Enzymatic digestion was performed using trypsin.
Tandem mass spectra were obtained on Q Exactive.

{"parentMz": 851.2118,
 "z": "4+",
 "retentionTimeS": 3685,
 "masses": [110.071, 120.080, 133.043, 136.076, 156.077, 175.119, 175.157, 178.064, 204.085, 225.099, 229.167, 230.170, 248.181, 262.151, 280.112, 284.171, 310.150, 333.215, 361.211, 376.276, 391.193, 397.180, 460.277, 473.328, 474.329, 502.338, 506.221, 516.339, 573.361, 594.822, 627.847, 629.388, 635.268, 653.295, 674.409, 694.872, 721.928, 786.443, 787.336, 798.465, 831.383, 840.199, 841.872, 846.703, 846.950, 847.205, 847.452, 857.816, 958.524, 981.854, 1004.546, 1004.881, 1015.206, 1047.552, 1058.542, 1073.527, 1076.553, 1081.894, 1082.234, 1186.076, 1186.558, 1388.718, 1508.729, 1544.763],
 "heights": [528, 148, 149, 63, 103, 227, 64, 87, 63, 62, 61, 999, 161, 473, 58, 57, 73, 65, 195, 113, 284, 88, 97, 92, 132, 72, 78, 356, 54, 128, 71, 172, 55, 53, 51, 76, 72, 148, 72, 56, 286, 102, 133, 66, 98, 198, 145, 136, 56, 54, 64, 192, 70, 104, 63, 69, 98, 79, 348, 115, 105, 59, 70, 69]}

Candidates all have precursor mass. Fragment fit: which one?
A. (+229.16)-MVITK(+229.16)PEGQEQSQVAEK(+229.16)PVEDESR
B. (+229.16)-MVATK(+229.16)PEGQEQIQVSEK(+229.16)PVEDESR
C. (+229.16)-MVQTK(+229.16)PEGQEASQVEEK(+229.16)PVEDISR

A ((+229.16)-MVITK(+229.16)PEGQEQSQVAEK(+229.16)PVEDESR).

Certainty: very strong
Fragment annotation: 175.119 y1; 230.170 whole tag; 262.151 y2; 333.215 a1; 361.211 b1; 391.193 y3; 460.277 b2; 506.221 y4; 516.339 b5^2+; 573.361 b3; 594.822 y8^2+; 629.388 b7^2+; 635.268 y5; 674.409 b4; 694.872 y10^2+; 721.928 b9^2+; 786.443 b10^2+; 831.383 y7; 846.703 parent-H2O^4+; 846.950 parent-NH3^4+; 847.205 parent-NH3^4+ 13C; 847.452 parent-NH3^4+ 13C2; 857.816 b17^3+; 1004.546 b21^3+; 1004.881 b21^3+ 13C; 1047.552 b22^3+; 1076.553 b23^3+; 1186.076 y19^2+; 1388.718 y10